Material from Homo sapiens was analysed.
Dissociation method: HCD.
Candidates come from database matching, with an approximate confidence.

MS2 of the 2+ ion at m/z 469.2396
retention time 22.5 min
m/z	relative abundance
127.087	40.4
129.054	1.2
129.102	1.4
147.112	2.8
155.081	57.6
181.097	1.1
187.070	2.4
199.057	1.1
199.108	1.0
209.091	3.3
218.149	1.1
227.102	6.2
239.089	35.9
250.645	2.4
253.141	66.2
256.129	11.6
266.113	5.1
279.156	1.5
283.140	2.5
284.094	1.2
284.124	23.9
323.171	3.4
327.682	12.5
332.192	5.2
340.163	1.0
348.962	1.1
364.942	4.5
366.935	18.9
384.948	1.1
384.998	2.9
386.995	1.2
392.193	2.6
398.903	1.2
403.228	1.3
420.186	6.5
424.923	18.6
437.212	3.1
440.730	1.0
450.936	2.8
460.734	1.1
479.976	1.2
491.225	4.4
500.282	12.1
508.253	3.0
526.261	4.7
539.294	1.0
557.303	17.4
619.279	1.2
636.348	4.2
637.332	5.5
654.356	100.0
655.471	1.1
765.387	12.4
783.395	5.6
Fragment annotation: 127.087: a2, 129.102: y1-18, 147.112: y1, 155.081: b2, 199.108: internal PE-28, 209.091: internal PE-18, 218.149: y2, 227.102: internal PE, 250.645: y5^2, 256.129: a3, 266.113: b3-18, 279.156: y6^2, 283.140: internal PAN, 284.124: b3, 323.171: internal PGPA, 327.682: y7^2, 332.192: y3, 340.163: internal GPAN, 403.228: y4, 420.186: b5-18, 437.212: internal PGPAN, 440.730: y9^2, 500.282: y5, 508.253: internal PGPANA, 557.303: y6, 637.332: y7-17, 654.356: y7, 765.387: y8-18, 783.395: y8
Candidates:
* GPEPGPANAK (confidence 99%)
Modified residues: none
Theoretical neutral mass: 936.4665 Da
Protein: Amyloid beta precursor protein binding family B member 1 (APBB1, O00213)
Neutral mass: 936.465 Da
Stretches of unproven order: none